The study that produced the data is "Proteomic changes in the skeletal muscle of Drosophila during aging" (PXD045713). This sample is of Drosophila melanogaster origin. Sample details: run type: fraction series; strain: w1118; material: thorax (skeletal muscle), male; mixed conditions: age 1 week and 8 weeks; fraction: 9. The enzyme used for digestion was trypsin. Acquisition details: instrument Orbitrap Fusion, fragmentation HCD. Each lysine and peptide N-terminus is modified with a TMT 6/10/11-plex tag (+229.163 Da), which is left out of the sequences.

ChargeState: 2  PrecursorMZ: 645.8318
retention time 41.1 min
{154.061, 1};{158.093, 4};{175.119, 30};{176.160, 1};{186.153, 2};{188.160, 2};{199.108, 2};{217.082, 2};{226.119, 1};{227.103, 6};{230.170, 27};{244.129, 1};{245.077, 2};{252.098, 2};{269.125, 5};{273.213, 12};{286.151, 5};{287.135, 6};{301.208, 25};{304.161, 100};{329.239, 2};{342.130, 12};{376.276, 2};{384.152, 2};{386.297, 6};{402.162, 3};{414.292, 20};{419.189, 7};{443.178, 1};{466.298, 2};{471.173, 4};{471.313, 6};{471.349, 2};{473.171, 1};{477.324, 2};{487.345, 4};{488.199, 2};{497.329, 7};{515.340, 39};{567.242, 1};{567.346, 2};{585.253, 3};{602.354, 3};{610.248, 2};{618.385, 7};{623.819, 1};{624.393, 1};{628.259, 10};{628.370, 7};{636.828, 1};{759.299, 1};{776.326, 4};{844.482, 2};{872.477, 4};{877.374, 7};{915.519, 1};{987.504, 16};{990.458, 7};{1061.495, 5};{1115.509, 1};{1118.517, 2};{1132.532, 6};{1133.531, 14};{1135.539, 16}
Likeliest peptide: ALTMPEDER
Reliability: confident, 99%
Calculated mass: 1289.6488 Da
Source protein: BcDNA.GH08860 (Tps1, Q9Y119)
Residues the ladder does not order: M4-E6
Annotation: [(158.093, "y1-NH3"), (175.119, "y1"), (199.108, "PE-CO internal"), (217.082, "ED-CO internal"), (227.103, "PE internal"), (230.170, "intact tag"), (245.077, "ED internal"), (273.213, "a1"), (286.151, "y2-H2O"), (287.135, "y2-NH3"), (301.208, "b1"), (304.161, "y2"), (342.130, "PED internal"), (386.297, "a2"), (402.162, "y3-NH3"), (414.292, "b2"), (419.189, "y3"), (471.173, "PEDE internal"), (473.171, "MPED internal"), (487.345, "a3"), (497.329, "b3-H2O"), (515.340, "b3"), (628.259, "y5-NH3"), (628.370, "b4-H2O"), (636.828, "prec-H2O²⁺"), (759.299, "y6-NH3"), (776.326, "y6"), (844.482, "a6"), (872.477, "b6"), (877.374, "y7"), (987.504, "b7"), (990.458, "y8")]